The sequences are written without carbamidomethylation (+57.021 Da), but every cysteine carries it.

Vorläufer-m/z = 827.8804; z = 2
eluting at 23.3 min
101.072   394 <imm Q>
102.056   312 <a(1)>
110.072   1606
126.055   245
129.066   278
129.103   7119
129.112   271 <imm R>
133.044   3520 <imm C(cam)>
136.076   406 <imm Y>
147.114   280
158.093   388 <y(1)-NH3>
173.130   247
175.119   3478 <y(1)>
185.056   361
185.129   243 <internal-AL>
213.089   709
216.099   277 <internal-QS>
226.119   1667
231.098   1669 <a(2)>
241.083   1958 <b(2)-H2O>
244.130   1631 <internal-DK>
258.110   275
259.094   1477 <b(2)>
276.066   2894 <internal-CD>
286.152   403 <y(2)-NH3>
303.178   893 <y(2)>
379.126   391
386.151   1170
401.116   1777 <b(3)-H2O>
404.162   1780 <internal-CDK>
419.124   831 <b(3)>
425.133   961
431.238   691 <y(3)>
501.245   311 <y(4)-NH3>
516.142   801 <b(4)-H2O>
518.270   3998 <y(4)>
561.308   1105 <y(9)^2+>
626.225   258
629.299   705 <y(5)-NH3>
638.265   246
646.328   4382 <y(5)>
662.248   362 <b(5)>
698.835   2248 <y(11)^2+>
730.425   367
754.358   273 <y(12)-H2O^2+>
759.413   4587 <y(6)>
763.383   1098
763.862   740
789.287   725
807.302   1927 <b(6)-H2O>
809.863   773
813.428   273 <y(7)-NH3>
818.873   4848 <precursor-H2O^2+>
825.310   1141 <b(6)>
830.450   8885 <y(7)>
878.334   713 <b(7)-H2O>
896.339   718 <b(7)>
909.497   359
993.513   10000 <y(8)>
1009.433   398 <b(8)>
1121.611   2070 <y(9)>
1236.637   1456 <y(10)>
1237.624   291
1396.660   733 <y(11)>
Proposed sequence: EECDKYALQSQQR, firm, 99%
PTMs: only the fixed ones | Calculated mass: 1653.7417 Da | Precursor mass error: +2.8 ppm | Matched intensity: 79% | Bonds covered: 11 of 12 | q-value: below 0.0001 | Source protein: 3-ketoacyl-CoA thiolase, mitochondrial (ACAA2, P42765) | Observed mass: 1653.746 Da

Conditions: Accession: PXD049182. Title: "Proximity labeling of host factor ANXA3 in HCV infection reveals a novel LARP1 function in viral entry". Experimental condition: organism: Homo sapiens; hepatitis C virus; strain: Huh7.5; material: cell lysate streptavidin pull-down; extract: biotinylated proteins, streptavidin enrichment, in-gel trypsin digest. The proteins had been digested by trypsin. These are HCD spectra acquired on Q Exactive.